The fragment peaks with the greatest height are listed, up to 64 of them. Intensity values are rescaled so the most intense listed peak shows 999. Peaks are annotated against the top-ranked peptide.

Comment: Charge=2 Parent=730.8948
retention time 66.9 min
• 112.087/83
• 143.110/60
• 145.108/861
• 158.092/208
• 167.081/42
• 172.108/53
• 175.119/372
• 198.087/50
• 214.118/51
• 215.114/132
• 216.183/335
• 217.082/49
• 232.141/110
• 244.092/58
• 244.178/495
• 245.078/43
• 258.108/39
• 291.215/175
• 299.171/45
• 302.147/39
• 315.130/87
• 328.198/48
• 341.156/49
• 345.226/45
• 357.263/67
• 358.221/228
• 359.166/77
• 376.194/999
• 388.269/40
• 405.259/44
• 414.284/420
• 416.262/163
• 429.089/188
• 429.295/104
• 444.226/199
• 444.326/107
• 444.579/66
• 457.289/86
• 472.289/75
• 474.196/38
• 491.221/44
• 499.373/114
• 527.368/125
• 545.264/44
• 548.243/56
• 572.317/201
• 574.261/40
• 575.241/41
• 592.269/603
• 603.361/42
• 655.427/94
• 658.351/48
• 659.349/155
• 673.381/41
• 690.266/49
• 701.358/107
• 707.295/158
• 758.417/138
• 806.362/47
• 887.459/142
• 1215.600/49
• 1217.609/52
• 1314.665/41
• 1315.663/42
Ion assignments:
112.087	imm(R-NH3)
145.108	whole tag
158.092	y1-NH3
175.119	y1
215.114	y2-NH3
216.183	a1
217.082	int DT
232.141	y2
244.178	b1
299.171	int GIQ
302.147	y3-NH3
357.263	b2
359.166	y4-NH3
376.194	y4
414.284	b3
474.196	y5-NH3
491.221	y5
499.373	a4
527.368	b4
574.261	y6-H2O
575.241	y6-NH3
592.269	y6
655.427	b5
690.266	y7-NH3
707.295	y7
806.362	y8
1217.609	y12
Peptide candidates:
- [+144.1021]-VLGIQVDTDGSGR	firm
Mods: an iTRAQ 4-plex tag on the N-terminus | Calculated monoisotopic mass: 1459.7753 Da | Bond coverage: 11 of 12 | Source protein: DNA replication licensing factor MCM5 (MCM5, P33992) | Species: Homo sapiens | Observed mass: 1459.775 Da | Order not fixed by the main ion series: G10-S11

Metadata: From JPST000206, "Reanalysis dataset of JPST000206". The sample derives from Homo sapiens. Conditions of this sample: strain: HCT116; material: cells; extract: IMAC phosphopeptide enrichment; itraq mix: metastatic clone (116, 117) and non-metastatic parent clone (114, 115). The digest was prepared with trypsin. The data come from LTQ Orbitrap Velos.